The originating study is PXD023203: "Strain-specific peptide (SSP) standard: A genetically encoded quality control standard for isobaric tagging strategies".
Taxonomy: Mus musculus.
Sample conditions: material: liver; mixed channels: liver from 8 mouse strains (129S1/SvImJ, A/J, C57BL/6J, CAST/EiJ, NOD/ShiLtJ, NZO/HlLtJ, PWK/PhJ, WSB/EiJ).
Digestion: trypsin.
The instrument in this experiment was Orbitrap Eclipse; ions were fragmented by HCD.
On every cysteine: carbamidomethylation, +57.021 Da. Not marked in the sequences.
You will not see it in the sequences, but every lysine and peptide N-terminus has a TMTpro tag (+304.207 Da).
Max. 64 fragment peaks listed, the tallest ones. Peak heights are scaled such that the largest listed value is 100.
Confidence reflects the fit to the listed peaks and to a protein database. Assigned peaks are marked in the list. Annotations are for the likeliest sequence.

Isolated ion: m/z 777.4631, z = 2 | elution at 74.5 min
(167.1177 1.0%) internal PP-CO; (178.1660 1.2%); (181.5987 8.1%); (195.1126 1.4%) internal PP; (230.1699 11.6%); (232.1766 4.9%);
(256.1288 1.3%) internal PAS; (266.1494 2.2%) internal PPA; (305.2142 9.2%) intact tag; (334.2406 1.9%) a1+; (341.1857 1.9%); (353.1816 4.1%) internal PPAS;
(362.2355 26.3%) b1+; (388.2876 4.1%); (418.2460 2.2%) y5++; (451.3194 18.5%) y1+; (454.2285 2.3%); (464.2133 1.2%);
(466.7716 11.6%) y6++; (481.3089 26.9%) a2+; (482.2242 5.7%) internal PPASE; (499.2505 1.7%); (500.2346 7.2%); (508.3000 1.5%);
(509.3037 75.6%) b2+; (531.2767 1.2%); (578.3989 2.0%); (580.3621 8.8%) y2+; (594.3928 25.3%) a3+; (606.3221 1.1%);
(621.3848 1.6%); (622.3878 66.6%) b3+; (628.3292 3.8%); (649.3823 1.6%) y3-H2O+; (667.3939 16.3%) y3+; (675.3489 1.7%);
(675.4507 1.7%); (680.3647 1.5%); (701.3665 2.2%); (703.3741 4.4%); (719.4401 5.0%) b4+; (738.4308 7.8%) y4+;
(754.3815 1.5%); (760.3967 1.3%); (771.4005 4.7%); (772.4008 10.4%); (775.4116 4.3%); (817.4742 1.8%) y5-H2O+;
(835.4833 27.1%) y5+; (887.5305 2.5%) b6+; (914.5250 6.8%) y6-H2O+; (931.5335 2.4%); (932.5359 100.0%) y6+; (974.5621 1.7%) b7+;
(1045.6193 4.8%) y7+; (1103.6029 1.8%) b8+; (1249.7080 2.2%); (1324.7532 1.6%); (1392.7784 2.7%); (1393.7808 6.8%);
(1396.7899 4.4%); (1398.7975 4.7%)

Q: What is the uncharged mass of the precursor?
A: 1552.912 Da = 2 × (m/z − 1.00728).

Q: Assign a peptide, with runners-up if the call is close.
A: GFLPPASEK 99%

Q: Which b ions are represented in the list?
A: b1, b2, b3, b4, b6, b7 and b8.